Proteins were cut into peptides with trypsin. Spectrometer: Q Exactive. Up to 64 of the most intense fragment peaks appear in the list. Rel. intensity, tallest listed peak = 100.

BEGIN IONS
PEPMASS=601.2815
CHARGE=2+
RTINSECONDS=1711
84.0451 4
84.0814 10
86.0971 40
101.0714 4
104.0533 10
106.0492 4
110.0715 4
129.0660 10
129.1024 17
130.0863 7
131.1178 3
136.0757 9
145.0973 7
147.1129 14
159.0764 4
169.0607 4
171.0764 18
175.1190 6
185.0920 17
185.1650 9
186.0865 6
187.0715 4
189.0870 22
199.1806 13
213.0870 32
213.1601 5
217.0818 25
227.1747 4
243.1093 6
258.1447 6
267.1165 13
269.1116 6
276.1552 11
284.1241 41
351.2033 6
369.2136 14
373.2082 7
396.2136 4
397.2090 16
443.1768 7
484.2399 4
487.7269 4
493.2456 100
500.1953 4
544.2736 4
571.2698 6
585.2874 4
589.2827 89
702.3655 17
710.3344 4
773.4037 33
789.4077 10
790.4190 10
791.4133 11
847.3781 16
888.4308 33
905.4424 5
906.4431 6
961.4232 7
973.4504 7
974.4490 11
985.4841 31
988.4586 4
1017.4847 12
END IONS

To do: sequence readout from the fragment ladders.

The precursor at m/z 601.2815 with charge 2+ has a neutral mass of 1200.548 Da.

Take water plus a proton (19.018) as the start and read the y series from the C-terminus:
y1 147.1129: +128.0951 = K
y2 276.1552: +129.0423 = E
y ion 589.2827: +313.1275 = an unassigned stretch
y ion 702.3655: +113.0828 = L/I
y ion 773.4037: +71.0382 = A
y ion 888.4308: +115.0271 = D
y ion 985.4841: +97.0533 = P
Going from the last y ion to the whole peptide (MH+): 216.07 = a mass that would fit D + T, or E + S

b ladder as read from the N-terminus, with a proton (1.007) as the base:
b2 217.0818: +216.0745 = a mass that would fit D + T, or E + S
b ion 500.1953: +283.1135 = a mass that would fit P + W
b ion 710.3344: +210.1391 = a mass that would fit L/I + P

Between the cleavages of b 710.3344 and y 589.2827, by the precursor mass: 97.05 = P
Between the cleavages of b 710.3344 and y 276.1552, by the precursor mass: 216.07 = a mass that would fit D + T, or E + S

Together the steps give [gap 216.0745]PDALP[gap 216.07]EK, with each open stretch written as its mass. L = Leu or Ile.

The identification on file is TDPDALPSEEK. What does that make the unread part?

The gap of 216.0745 is TD, calculated 216.075.
The gap of 216.07 is SE, calculated 216.075.
The peptide's calculated mass is 1200.551 Da.

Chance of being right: 99%
Ion assignments:
493.2456 y9²⁺
589.2827 y5
284.1241 internal PDA
86.0971 imm. L/I
773.4037 y7
888.4308 y8
213.0870 internal DP
985.4841 y9
217.0818 b2
189.0870 a2
185.0920 internal PS
129.1024 y1-H2O
702.3655 y6
397.2090 internal PDAL
369.2136 internal ALPS
147.1129 y1
276.1552 y2
84.0814 imm. K-NH3
130.0863 y1-NH3
443.1768 internal PSEE
571.2698 y5-H2O
258.1447 y2-H2O
187.0715 internal DA
710.3344 b7
159.0764 internal DA-CO
84.0451 imm. E-H2O
484.2399 y9-H2O²⁺
500.1953 b5